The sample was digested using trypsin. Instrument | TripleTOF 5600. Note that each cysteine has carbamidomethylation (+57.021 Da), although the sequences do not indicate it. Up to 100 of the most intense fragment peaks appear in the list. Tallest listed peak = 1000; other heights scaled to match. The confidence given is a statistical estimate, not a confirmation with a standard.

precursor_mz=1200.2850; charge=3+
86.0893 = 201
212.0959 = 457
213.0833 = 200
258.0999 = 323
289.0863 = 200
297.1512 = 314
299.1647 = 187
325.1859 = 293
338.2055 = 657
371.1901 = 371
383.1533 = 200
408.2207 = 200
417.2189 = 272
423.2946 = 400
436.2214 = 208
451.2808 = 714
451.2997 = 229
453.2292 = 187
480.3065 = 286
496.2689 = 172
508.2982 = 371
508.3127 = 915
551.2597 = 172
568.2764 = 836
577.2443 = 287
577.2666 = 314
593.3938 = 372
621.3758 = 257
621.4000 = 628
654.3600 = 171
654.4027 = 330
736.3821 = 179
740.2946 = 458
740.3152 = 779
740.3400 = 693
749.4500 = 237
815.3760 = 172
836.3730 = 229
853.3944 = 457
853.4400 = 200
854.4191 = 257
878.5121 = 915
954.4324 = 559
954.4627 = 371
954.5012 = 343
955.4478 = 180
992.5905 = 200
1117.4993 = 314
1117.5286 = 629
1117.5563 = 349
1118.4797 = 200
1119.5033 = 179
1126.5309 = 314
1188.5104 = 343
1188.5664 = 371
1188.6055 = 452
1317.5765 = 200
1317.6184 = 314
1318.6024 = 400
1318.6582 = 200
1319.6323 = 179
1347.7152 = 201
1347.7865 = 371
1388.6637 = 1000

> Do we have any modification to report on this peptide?
Yes. Modification list: cyclisation to pyroglutamate on the N-terminus.

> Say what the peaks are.
417.2189 is y3 | 577.2443 is y4 | 740.3152 is y5 | 853.3944 is y6 | 954.4324 is y7 | 1117.4993 is y8 | 1188.5664 is y9 | 1317.5765 is y10 | 1126.5309 is y19(2+) | 338.2055 is b3 | 451.2997 is b4 | 508.3127 is b5 | 621.4000 is b6 | 749.4500 is b7 | 878.5121 is b8 | 836.3730 is y6-NH3 | 1117.5286 is y19-H2O(2+) | 423.2946 is a4 | 325.1859 is internal-PNI | 371.1901 is internal-IQE

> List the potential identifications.
[Gln->pyro-Glu]-QILLGIQELLNEPNIQDPAQAEAYTIYCQNR
Reliability: 0.99
Alternatives: none in contention